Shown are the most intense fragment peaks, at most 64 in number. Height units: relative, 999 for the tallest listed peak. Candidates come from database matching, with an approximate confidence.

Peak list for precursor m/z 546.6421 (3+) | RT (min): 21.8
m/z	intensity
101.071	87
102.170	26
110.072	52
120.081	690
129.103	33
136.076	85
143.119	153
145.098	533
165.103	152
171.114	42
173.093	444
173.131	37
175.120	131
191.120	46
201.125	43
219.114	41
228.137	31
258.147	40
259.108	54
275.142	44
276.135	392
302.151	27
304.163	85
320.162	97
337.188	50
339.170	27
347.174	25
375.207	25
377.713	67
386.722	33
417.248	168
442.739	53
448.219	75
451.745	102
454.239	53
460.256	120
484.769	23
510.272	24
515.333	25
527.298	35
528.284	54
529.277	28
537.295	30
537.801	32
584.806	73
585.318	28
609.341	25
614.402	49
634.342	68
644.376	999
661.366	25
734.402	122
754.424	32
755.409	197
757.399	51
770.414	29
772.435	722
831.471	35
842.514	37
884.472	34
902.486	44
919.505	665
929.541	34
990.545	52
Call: GLSLVAEHGIWAKEK, 90%
Mods: none
Molecular formula: C75H120N20O21
Explained intensity: 9%
Bond coverage: 7 of 14
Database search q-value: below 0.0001
Precursor neutral mass: 1636.904 Da
Residues whose order the peaks leave open: G1-L2, A6-E7, G9-I10, W11-K15
What each peak is: 110.072 = immonium H | 129.103 = y1-H2O | 143.119 = a2 | 171.114 = b2 | 258.147 = b3 | 484.769 = y8²⁺ | 584.806 = y10²⁺ | 634.342 = y11²⁺ | 661.366 = y5 | 734.402 = y13²⁺ | 831.471 = y7
Likely also present: TAFQVQLER (2+), giving 173.093 = b2 | 175.120 = y1 | 304.163 = y2 | 320.162 = b3 | 417.248 = y3 | 448.219 = b4 | 644.376 = y5 | 772.435 = y6 | 919.505 = y7

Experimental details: The sample was sourced from Acididesulfobacillus acetoxydans. Conditions of this sample: strain: DSM 29876; material: cells; medium: anoxic basal medium with glycerol and yeast extract; time: mid-exponential phase; treatment: nitrate as electron acceptor (20 mM nitrate). Enzyme used for proteolysis: trypsin. Setup: Orbitrap Exploris 480, HCD.